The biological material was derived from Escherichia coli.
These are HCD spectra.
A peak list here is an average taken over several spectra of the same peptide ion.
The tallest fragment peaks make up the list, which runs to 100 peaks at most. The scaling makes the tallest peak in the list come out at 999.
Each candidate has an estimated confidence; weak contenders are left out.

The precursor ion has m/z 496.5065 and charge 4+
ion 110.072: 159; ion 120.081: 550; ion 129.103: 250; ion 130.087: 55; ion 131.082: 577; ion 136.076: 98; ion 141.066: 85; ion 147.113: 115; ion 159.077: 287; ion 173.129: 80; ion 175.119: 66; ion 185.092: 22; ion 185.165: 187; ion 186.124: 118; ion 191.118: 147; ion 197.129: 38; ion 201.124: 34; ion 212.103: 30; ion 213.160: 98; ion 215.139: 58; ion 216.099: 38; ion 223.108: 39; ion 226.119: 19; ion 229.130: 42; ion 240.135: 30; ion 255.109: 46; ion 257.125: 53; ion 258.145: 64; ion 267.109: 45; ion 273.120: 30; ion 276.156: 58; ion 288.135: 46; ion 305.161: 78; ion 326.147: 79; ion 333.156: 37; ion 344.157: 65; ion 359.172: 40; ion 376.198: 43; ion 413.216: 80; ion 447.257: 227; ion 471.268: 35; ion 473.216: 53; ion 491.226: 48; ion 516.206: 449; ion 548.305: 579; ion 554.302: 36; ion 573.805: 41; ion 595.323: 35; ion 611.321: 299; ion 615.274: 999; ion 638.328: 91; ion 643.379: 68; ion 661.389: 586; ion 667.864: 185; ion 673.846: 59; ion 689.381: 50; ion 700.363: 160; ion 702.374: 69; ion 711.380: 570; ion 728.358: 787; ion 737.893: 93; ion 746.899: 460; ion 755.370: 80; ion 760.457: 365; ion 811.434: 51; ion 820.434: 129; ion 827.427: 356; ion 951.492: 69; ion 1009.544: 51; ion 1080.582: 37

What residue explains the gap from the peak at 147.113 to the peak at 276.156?
Peak-to-peak difference 129.043; matches glutamate (E), residue mass 129.043.

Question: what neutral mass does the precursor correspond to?
By the relation M = (m/z − 1.00728) × 4, M is 1981.997 Da.

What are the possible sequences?
SAGGAFASINRPVSGPTHEK
Reliability: near certain
Alternatives: none

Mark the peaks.
110.072 = imm H, 120.081 = imm F, 129.103 = y1-H2O, 130.087 = y1-NH3, 131.082 = a2, 141.066 = b2-H2O, 147.113 = y1, 159.077 = b2, 216.099 = b3, 255.109 = b4-H2O, 257.125 = internal-AGGA, 258.145 = y2-H2O, 273.120 = b4, 276.156 = y2, 326.147 = b5-H2O, 333.156 = internal-GGAF, 344.157 = b5, 413.216 = y3, 471.268 = internal-SINR, 473.216 = b6-H2O, 491.226 = b6, 554.302 = y10^2, 611.321 = y5, 667.864 = y12^2, 702.374 = y13-H2O^2, 711.380 = y13^2, 737.893 = y14-H2O^2, 746.899 = y14^2, 755.370 = y7, 811.434 = y15-H2O^2, 820.434 = y15^2, 951.492 = y9

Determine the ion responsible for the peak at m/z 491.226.
The peak at m/z 491.226 is assigned to b6, which represents the first 6 residues (SAGGAF), charge 1+.

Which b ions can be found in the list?
b2, b3, b4, b5 and b6.